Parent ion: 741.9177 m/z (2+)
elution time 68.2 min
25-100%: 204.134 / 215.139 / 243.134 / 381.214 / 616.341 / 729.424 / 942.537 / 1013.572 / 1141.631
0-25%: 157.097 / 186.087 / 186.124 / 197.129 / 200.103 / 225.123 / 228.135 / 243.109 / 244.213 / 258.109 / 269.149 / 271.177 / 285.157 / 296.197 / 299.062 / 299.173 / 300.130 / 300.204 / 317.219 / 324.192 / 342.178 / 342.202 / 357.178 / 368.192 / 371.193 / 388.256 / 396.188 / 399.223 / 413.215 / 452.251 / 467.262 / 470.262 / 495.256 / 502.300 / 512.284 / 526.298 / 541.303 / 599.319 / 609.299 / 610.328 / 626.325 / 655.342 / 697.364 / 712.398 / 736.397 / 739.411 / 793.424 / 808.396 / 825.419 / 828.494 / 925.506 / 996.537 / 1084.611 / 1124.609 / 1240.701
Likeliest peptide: ELVGAANVINNALGK (prob. 99%)
Elemental formula: C64H111N19O21 | Precursor mass error: +0.4 ppm | Matched intensity: 83% | Bond coverage: 12 of 14 | From protein: Filopodin, putative (EHI_167130, C4LYB3) | Measured neutral mass: 1481.821 Da
Interpreted peaks: int VG (157.097), int AN (186.087), y2-18 (186.124), int GAA (200.103), y2 (204.134), a2 (215.139), b2-18 (225.123), int IN (228.135), b2 (243.134), int ANV (285.157), int NAL (299.173), int NNA (300.130), y3 (317.219), b3-18 (324.192), int INN (342.178), b3 (342.202), b4-18 (381.214), y4 (388.256), b4 (399.223), int INNA (413.215), b5-18 (452.251), b5 (470.262), y5 (502.300), b6 (541.303), y6-17 (599.319), y6 (616.341), b7 (655.342), y7-17 (712.398), y7 (729.424), b8-18 (736.397), y8 (828.494), y9-17 (925.506), y9 (942.537), y10 (1013.572), y11 (1084.611), y12-17 (1124.609), y12 (1141.631), y13 (1240.701)

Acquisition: The sample analysed here came from Entamoeba histolytica HM-1:IMSS. Experimental condition: strain: HM-1:IMSS; material: trophozoites; genotype: HA-EhRacM overexpression; treatment: DSP crosslinking; medium: BIS medium; extract: anti-HA co-immunoprecipitation eluate. Enzyme: trypsin. Recorded on Orbitrap Fusion Lumos.